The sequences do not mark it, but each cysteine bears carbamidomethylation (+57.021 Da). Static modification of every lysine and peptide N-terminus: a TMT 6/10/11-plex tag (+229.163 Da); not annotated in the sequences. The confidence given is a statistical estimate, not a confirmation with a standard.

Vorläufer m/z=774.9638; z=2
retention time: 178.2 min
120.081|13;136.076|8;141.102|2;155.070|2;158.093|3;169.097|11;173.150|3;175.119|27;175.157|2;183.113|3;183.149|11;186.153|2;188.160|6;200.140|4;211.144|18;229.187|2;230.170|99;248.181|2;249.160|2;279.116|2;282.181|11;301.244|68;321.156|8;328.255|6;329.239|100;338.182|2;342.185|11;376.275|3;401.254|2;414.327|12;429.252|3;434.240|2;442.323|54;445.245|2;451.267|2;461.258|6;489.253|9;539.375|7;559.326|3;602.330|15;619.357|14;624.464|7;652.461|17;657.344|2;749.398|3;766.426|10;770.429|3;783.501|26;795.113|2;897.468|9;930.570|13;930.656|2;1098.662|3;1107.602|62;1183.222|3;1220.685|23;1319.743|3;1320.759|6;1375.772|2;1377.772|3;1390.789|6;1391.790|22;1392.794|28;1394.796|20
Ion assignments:
m/z 175.119: y1
m/z 338.182: y2
m/z 451.267: y3
m/z 619.357: y5
m/z 766.426: y6
m/z 897.468: y7
m/z 1107.602: y9
m/z 1220.685: y10
m/z 329.239: b1
m/z 442.323: b2
m/z 539.375: b3
m/z 652.461: b4
m/z 783.501: b5
m/z 930.570: b6
m/z 1098.662: b8
m/z 158.093: y1-NH3
m/z 321.156: y2-NH3
m/z 434.240: y3-NH3
m/z 602.330: y5-NH3
m/z 749.398: y6-NH3
m/z 301.244: a1
m/z 414.327: a2
m/z 624.464: a4
m/z 141.102: internal PA-CO
m/z 169.097: internal PA
m/z 183.149: internal LP-CO
m/z 211.144: internal LP
m/z 279.116: internal MF
m/z 282.181: internal PAL
m/z 342.185: internal PIM
m/z 429.252: internal FPAL
m/z 445.245: internal PALY
m/z 489.253: internal PIMF
m/z 657.344: internal PIMFPA
m/z 120.081: imm(F)
m/z 136.076: imm(Y)
m/z 230.170: whole tag
Best match: VLPIMFPALYR
Match probability: 99%
Mass error: +1.9 ppm
Matched intensity: 82%
Source protein: Serine/threonine-protein phosphatase 2A 56 kDa regulatory subunit delta isoform (PPP2R5D, Q14738)
Observed mass: 1547.913 Da
Order taken from the database: P7-A8

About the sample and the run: Species sampled: Homo sapiens. Sample conditions: material: lung tissue; clinical group: never-smoker lung adenocarcinoma without EGFR or ALK alteration; extract: tryptic peptides, high-pH reversed-phase fraction, global proteome; fraction: 16. The proteins underwent trypsin digestion. Instrument = Q Exactive; fragmentation = HCD.